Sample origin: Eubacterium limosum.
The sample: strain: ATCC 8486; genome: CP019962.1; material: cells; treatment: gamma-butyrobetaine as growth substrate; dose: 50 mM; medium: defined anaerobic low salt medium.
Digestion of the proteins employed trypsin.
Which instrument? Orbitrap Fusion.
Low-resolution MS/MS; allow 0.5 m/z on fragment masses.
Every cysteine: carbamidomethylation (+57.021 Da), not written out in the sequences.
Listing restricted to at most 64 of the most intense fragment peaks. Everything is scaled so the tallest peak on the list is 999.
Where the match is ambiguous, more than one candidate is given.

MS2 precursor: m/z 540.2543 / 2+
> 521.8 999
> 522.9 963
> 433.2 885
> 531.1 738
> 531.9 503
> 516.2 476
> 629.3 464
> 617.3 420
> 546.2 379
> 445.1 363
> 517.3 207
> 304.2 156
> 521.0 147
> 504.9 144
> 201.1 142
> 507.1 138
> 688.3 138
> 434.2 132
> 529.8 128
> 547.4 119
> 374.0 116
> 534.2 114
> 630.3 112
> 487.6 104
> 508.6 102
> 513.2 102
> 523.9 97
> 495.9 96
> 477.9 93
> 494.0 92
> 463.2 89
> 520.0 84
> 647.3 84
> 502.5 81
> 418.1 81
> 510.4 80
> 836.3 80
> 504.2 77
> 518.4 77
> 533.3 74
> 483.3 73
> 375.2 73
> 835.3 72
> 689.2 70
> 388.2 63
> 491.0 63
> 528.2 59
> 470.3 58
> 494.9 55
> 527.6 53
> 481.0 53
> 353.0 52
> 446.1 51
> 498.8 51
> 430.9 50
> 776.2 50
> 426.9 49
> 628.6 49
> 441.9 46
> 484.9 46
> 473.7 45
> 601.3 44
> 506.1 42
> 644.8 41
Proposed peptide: EDFAAIEER
Probability: 0.99
Modifications: none; Formula: C46H70N12O18; Precursor mass error: +0.9 ppm; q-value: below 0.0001; Observed mass: 1078.494 Da; Residues the ladder does not order: E1-F3, E8-R9
What each peak is: 304.2 y2; 433.2 y3; 546.2 y4; 617.3 y5; 688.3 y6; 463.2 b4; 534.2 b5; 647.3 b6; 776.2 b7; 528.2 y4-H2O; 374.0 b3-H2O; 445.1 b4-H2O; 516.2 b5-H2O; 629.3 b6-H2O; 531.1 parent-H2O^2; 434.2 y3+i; 446.1 b4-H2O+i; 517.3 b5-H2O+i; 547.4 y4+i; 630.3 b6-H2O+i; 689.2 y6+i